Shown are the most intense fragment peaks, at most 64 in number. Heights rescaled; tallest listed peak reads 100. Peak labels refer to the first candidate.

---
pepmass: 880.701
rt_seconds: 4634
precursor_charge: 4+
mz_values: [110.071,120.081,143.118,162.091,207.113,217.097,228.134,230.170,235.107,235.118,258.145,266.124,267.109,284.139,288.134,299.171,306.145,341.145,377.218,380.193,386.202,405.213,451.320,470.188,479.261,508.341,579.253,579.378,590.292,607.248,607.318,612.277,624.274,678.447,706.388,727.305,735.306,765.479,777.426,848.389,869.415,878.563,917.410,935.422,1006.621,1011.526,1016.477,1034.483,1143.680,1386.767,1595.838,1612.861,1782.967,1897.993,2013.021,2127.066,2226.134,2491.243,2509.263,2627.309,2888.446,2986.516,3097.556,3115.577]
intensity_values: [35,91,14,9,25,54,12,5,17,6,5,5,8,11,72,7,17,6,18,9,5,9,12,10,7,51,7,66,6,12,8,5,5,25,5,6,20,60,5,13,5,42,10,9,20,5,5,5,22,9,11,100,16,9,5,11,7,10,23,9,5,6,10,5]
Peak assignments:
| m/z | ion |
|---|---|
| 451.320 | y1 |
| 508.341 | y2 |
| 579.378 | y3 |
| 678.447 | y4 |
| 765.479 | y5 |
| 878.563 | y6 |
| 1006.621 | y7 |
| 1143.680 | y8 |
| 1386.767 | y10 |
| 1612.861 | y12 |
| 1782.967 | y14 |
| 1897.993 | y15 |
| 2013.021 | y16 |
| 2127.066 | y17 |
| 2226.134 | y18 |
| 2509.263 | y20 |
| 2888.446 | y23 |
| 3115.577 | y25 |
| 235.107 | b2 |
| 306.145 | b3 |
| 405.213 | b4 |
| 1011.526 | b9 |
| 869.415 | b15^2 |
| 1595.838 | y12-NH3 |
| 2491.243 | y20-H2O |
| 3097.556 | y25-H2O |
| 217.097 | b2-H2O |
| 288.134 | b3-H2O |
| 207.113 | a2 |
| 377.218 | a4 |
| 228.134 | int(VQ) |
| 235.118 | int(HP) |
| 258.145 | int(SAV) |
| 266.124 | int(HQ) |
| 267.109 | int(EH) |
| 284.139 | int(PW) |
| 299.171 | int(AVQ) |
| 341.145 | int(PEN) |
| 380.193 | int(LEH) |
| 386.202 | int(SAVQ) |
| 470.188 | int(PENE) |
| 479.261 | int(VLEH) |
| 607.248 | int(PENEH) |
| 612.277 | int(PWVND) |
| 727.305 | int(PWVNDD) |
| 735.306 | int(PENEHQ) |
| 110.071 | imm(H) |
| 120.081 | imm(F) |
Top hit: FSAVQVLEHPWVNDDGLPENEHQLSVAGK[TMTpro], near certain
Modifications: a TMTpro tag on K29
Theoretical neutral mass: 3518.7755 Da
Intensity explained: 89%
Bonds covered: 20 of 28
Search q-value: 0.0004
Stretches of unproven order: F1-S2, Q5-V6, L7-H9, P10-W11, G16-L17, P18-E19, N20-E21

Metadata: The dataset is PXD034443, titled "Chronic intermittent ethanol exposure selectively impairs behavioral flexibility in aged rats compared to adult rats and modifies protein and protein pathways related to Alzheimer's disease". organism=Rattus norvegicus. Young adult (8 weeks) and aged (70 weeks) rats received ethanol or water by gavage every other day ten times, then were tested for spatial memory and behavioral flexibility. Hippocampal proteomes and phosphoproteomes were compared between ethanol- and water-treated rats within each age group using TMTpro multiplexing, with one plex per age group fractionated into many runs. Experimental condition: material: hippocampus; time: young adult (8 weeks old at start); tmt mix: ethanol gavage and water gavage rats; fraction: 17. Digestion of the proteins employed trypsin. Tandem mass spectra were obtained on Q Exactive HF.